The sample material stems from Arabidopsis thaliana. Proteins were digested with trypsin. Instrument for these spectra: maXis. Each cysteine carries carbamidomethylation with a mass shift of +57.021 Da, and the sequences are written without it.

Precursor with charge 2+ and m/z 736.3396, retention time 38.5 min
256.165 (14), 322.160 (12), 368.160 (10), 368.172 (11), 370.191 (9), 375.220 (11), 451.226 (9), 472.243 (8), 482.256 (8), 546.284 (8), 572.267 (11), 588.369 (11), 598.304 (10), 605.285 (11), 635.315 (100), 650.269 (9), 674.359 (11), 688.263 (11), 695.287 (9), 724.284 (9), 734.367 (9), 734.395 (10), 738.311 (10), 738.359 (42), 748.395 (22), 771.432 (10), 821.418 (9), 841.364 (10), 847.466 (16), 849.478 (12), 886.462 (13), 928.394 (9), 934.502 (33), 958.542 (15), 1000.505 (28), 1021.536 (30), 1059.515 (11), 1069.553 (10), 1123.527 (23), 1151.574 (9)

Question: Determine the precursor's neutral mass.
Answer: 1470.665 Da, found by subtracting 1.00728 from the m/z and multiplying the difference by 2.

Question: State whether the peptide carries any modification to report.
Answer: Yes, list oxidation on M3.

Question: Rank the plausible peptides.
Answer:
1) SSM(ox)ESSVIPSFER (99%)

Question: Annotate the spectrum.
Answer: y3 at 451.226, y5 at 635.315, b7 at 724.284, y6 at 748.395, y7 at 847.466, y8 at 934.502, y9 at 1021.536

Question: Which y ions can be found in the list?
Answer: y3, y5, y6, y7, y8 and y9.